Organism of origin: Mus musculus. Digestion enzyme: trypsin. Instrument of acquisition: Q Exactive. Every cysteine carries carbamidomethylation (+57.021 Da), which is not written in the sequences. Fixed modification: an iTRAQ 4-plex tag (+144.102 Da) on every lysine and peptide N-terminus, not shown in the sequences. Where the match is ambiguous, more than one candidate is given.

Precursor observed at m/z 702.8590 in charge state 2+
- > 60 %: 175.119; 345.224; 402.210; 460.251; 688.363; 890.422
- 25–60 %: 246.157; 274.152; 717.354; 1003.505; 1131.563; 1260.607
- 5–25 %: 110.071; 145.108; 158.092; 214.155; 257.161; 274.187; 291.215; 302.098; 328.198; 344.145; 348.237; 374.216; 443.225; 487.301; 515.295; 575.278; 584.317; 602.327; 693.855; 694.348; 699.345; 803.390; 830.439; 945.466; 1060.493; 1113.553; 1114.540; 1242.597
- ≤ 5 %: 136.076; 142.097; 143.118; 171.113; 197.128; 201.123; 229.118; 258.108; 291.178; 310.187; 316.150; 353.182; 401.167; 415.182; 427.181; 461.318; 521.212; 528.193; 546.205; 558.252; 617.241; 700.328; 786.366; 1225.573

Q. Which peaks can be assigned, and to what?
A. 175.119: y1 | 274.187: y2 | 345.224: y3 | 460.251: y4 | 575.278: y5 | 688.363: y6 | 803.390: y7 | 890.422: y8 | 1003.505: y9 | 1131.563: y10 | 274.152: b1 | 402.210: b2 | 515.295: b3 | 602.327: b4 | 717.354: b5 | 830.439: b6 | 945.466: b7 | 1060.493: b8 | 158.092: y1-NH3 | 257.161: y2-NH3 | 328.198: y3-NH3 | 443.225: y4-NH3 | 558.252: y5-NH3 | 786.366: y7-NH3 | 1113.553: y10-H2O | 1114.540: y10-NH3 | 584.317: b4-H2O | 699.345: b5-H2O | 700.328: b5-NH3 | 246.157: a1 | 374.216: a2 | 487.301: a3 | 693.855: precursor-H2O 2+ | 694.348: precursor-NH3 2+ | 143.118: int(AV-CO) | 171.113: int(AV) | 201.123: int(IS) | 229.118: int(DI) | 302.098: int(DDA) | 316.150: int(ISD) | 344.145: int(DID) | 401.167: int(DDAV) | 415.182: int(IDDA) | 145.108: whole tag

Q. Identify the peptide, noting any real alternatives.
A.
- EQISDIDDAVR (confidence 99%)

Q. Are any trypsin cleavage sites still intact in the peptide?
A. Missed cleavages: none.

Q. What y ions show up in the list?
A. y1, y2, y3, y4, y5, y6, y7, y8, y9 and y10.

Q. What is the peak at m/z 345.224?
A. That peak, m/z 345.224, is y3: the last 3 residues (AVR), charge 1+.